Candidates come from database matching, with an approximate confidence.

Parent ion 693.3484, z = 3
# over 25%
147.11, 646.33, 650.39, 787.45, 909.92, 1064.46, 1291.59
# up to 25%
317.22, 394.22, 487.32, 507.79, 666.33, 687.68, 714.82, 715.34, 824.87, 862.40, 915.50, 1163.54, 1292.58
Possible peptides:
#1 RFNLDSESDVQHYGIGLK [50%]
#2 RFNLDSESDVQHYGIGIK [50%]
Ions assigned, assuming the first: 147.11 = y1; 317.22 = y3; 394.22 = y7²⁺; 487.32 = y5; 507.79 = y9²⁺; 646.33 = b5; 650.39 = y6; 687.68 = precursor-NH3³⁺; 714.82 = b12²⁺; 787.45 = y7; 824.87 = b14²⁺; 862.40 = b7; 909.92 = b16²⁺; 915.50 = y8; 1064.46 = b9; 1163.54 = b10; 1291.59 = b11

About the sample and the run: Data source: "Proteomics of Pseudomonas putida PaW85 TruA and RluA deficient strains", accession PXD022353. Sample: Pseudomonas putida KT2440. The sample: strain: PaW85 (KT2440 isogenic); material: whole cells; genotype: truA deletion; medium: M9 glucose + casamino acids; time: mid-log phase. Peptides were generated by digestion with trypsin. The data come from LTQ Orbitrap XL.